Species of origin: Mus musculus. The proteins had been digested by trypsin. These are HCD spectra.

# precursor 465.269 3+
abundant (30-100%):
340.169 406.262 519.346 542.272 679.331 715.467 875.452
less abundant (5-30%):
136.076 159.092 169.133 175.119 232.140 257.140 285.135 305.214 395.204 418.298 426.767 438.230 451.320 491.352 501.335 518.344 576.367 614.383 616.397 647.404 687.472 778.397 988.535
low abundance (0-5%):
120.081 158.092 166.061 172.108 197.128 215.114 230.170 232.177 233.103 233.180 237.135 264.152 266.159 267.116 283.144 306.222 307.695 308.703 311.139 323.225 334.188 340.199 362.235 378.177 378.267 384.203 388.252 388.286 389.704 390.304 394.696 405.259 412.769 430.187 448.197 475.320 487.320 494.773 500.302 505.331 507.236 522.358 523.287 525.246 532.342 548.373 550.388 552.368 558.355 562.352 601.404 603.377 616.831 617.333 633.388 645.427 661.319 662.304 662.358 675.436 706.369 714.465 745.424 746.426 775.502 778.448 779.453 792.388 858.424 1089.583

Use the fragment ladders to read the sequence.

The uncharged mass of the precursor at m/z 465.269 (3+) is 1392.785 Da.

y ladder as read from the C-terminus, with water plus a proton (19.018) as the base:
y1 175.119: +156.101 = R
y2 232.140: +57.021 = G
y3 395.204: +163.064 = Y
y4 542.272: +147.068 = F
y5 679.331: +137.059 = H
y6 778.397: +99.066 = V
y7 875.452: +97.055 = P
y8 988.535: +113.083 = L/I
Whole peptide (MH+) minus the last y ion: 405.26 = T with the terminal +304.21

b series, N-terminal residue first, counted from a proton (1.007):
b1 406.262: +405.255 = T with the terminal +304.21
b2 519.346: +113.084 = L/I
b3 616.397: +97.051 = P
b4 715.467: +99.070 = V

We match the spectrum to [TMTpro]-TLPVHFYGR, calculated mass 1392.784 Da. These steps cannot tell L from I.

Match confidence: near certain, 99%
Fragment matches:
immonium F	120.08
immonium Y	136.08
y1-NH3	158.09
internal-PV-CO	169.13
y1	175.12
internal-PV	197.13
y2-NH3	215.11
y2	232.14
internal-VH	237.14
internal-HF-CO	257.14
internal-FY-CO	283.14
internal-HF	285.14
intact tag	305.21
internal-FY	311.14
internal-PVH	334.19
y5(2+)	340.17
y3-NH3	378.18
a1	378.27
internal-VHF	384.20
y6(2+)	389.70
y3	395.20
b1	406.26
b5(2+)	426.77
y7(2+)	438.23
internal-HFY	448.20
a2	491.35
y8(2+)	494.77
b6(2+)	500.30
b2-H2O	501.34
b2	519.35
y4-NH3	525.25
y4	542.27
b3	616.40
y5-NH3	662.30
y5	679.33
a4	687.47
b4	715.47
y6	778.40
y7-NH3	858.42
y7	875.45
y8	988.54